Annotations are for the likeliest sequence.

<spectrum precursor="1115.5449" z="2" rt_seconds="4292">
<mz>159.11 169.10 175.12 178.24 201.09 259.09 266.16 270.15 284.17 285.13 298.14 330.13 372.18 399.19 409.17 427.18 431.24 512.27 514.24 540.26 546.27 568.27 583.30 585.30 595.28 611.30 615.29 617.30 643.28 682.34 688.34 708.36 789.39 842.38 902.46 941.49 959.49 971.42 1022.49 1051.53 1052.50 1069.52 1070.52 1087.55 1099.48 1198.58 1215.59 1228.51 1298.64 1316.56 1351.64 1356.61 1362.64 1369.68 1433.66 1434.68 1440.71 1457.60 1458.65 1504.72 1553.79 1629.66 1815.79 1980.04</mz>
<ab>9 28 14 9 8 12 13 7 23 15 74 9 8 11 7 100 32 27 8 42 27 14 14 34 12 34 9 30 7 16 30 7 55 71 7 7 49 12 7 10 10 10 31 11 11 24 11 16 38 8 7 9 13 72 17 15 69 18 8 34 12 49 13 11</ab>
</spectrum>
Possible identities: no confident match
Neutral mass: 2229.075 Da

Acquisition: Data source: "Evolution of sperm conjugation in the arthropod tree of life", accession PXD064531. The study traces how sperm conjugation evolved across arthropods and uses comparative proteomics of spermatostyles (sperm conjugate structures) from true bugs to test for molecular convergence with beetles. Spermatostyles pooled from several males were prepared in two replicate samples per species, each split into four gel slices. Experimental condition: organism: Cuerna striata; material: spermatostyles (pooled from several males); extract: SDS-PAGE gel slice, in-gel tryptic digest; fraction: gel slice 2. For digestion, trypsin was used. Instrument | Orbitrap Fusion Lumos.